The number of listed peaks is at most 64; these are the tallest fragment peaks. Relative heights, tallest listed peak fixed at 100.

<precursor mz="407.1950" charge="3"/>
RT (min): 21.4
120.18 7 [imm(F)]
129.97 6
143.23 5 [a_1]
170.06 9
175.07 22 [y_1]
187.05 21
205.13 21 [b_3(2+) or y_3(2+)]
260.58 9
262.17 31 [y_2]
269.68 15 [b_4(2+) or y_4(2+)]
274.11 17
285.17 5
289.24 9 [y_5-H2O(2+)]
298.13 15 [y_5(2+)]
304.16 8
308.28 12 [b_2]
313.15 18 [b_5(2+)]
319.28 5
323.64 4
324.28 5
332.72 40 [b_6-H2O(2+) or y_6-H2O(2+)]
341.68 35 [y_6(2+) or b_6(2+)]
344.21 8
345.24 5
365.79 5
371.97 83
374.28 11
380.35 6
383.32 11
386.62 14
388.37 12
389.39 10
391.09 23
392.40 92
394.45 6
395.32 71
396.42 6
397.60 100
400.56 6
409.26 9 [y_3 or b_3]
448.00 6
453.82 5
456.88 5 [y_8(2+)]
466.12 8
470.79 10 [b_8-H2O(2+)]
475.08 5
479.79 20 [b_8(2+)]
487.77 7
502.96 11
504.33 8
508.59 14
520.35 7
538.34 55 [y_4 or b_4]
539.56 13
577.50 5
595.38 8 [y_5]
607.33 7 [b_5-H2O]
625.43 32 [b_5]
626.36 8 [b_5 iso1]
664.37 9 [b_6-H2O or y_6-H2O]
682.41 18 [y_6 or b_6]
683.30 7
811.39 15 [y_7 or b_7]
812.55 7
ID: [Carbamidomethyl]-LHTESGEFSR, tentative; or LH[Carbamidomethyl]TESGEFSR, doubtful
The peaks do not settle the modification site.
Observed mass: 1218.563 Da

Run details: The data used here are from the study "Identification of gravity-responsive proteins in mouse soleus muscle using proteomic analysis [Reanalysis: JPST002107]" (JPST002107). The origin of the sample is Mus musculus. Proteins were proteolysed with trypsin. The measurements were made on LTQ Orbitrap Elite. The fragment scans are low resolution (about ±0.5 m/z).